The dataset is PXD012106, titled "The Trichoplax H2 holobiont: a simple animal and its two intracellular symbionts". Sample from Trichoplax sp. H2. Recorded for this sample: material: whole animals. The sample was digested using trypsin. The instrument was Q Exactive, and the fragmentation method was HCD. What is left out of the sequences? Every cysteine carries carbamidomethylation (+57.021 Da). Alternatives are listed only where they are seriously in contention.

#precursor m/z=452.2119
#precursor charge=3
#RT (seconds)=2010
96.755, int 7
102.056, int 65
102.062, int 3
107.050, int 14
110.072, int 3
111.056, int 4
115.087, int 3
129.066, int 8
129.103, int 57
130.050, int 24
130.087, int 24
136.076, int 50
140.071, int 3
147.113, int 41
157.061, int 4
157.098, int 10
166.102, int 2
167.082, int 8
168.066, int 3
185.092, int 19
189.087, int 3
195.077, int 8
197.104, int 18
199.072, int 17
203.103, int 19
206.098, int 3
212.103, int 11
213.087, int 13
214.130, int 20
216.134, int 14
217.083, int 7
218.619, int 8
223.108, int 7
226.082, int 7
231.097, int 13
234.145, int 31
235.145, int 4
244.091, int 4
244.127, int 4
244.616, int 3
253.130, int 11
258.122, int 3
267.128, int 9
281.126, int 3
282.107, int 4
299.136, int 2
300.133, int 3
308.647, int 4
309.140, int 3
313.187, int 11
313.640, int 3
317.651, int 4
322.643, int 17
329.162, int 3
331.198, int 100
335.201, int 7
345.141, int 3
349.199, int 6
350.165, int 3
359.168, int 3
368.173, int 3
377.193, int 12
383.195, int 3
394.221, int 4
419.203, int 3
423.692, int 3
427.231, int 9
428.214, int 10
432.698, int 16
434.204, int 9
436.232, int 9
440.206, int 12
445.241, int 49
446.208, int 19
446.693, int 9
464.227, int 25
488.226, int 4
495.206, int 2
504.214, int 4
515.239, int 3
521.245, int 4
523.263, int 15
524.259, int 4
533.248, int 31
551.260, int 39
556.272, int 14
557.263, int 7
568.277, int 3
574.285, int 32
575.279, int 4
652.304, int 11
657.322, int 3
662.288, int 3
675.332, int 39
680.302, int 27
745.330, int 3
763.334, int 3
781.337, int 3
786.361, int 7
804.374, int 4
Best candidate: GRYSSETENPSK
Posterior probability: 0.99
Could also be: none found
Calculated monoisotopic mass: 1353.6161 Da | Matched intensity: 79% | Cleavages seen: 10 of 11 | Protein: Large ribosomal subunit protein uL22 (TRIADDRAFT_37007, B3RI23) | Stretches of unproven order: G1-R2
Assigned peaks:
102.056 immonium E
129.103 y1-H2O
130.087 y1-NH3
136.076 immonium Y
147.113 y1
157.098 y3-H2O²⁺
166.102 y3²⁺
167.082 internal PS-H2O
185.092 internal PS
189.087 internal SE-CO
197.104 b2-NH3
199.072 internal SE-H2O
203.103 internal ET-CO
212.103 internal NP
213.087 internal ET-H2O
214.130 b2
216.134 y2-H2O
217.083 internal SE
226.082 internal EN-H2O
231.097 internal ET
234.145 y2
244.091 internal EN
267.128 b5-H2O²⁺
281.126 internal NPS-H2O
299.136 internal NPS
313.187 y3-H2O
329.162 y6-H2O²⁺
331.198 y3
345.141 internal TEN
349.199 a3
377.193 b3
427.231 y4-H2O
428.214 y4-NH3
436.232 a4
445.241 y4
446.208 y8²⁺
446.693 b8-H2O²⁺
464.227 b4
523.263 a5
533.248 b5-H2O
551.260 b5
556.272 y5-H2O
557.263 y5-NH3
574.285 y5
652.304 a6
657.322 y6-H2O
662.288 b6-H2O
675.332 y6
680.302 b6
763.334 b7-H2O
786.361 y7-H2O
804.374 y7